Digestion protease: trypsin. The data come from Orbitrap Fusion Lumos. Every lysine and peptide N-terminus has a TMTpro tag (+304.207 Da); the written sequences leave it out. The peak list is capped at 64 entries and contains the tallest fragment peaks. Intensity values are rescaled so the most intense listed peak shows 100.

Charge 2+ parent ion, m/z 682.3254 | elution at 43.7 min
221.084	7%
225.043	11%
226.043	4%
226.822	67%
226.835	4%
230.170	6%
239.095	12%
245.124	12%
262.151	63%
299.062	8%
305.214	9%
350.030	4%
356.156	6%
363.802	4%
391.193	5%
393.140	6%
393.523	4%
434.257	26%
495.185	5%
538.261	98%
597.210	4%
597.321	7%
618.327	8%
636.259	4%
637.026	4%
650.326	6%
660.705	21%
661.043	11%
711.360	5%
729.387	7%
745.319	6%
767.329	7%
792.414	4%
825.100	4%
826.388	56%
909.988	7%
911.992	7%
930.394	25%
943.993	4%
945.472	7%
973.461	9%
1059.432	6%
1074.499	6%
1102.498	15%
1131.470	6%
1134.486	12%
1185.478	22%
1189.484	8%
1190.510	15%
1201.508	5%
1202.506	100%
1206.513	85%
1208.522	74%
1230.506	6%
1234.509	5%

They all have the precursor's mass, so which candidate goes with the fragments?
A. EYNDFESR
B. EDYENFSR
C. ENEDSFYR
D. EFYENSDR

A, EYNDFESR. Match counts for b and y ions: 11 for A, 4 for B, 2 for C and 3 for D.

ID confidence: 99%
Assigned peaks: y2-NH3 at 245.124, y2 at 262.151, cleaved tag at 305.214, y3 at 391.193, int YND at 393.140, b1 at 434.257, y4 at 538.261, b2 at 597.321, y5-NH3 at 636.259, b3 at 711.360, y6 at 767.329, b4 at 826.388, y7 at 930.394, b5 at 973.461, a6 at 1074.499, b6 at 1102.498